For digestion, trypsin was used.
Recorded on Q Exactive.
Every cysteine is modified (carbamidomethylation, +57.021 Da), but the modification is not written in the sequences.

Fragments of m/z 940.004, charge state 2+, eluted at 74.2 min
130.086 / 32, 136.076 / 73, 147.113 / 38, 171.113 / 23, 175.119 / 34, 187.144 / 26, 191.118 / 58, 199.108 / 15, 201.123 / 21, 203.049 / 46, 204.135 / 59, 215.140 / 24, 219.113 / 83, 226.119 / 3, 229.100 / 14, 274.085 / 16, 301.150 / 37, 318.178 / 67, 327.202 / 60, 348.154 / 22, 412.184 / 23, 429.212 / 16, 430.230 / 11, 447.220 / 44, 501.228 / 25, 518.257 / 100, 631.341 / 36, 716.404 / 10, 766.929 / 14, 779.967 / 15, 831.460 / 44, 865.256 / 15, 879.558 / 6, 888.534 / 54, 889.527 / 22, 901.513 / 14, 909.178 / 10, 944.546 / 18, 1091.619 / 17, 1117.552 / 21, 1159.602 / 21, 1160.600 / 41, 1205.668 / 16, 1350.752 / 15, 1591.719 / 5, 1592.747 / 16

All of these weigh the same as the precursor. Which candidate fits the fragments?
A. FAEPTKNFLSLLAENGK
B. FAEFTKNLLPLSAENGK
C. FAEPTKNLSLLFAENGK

The answer is FAEPTKNFLSLLAENGK, option A. b and y ions matched in the spectrum: 12 for A, 7 for B and 9 for C.

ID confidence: 0.99
Interpreted peaks: 147.113 -> y1+; 204.135 -> y2+; 318.178 -> y3+; 447.220 -> y4+; 518.257 -> y5+; 631.341 -> y6+; 831.460 -> y8+; 944.546 -> y9+; 1091.619 -> y10+; 1205.668 -> y11+; 219.113 -> b2+; 348.154 -> b3+; 130.086 -> y1-NH3+; 301.150 -> y3-NH3+; 429.212 -> y4-H2O+; 501.228 -> y5-NH3+; 191.118 -> a2+; 171.113 -> internal-PT-CO; 199.108 -> internal-PT; 201.123 -> internal-LS; 327.202 -> internal-PTK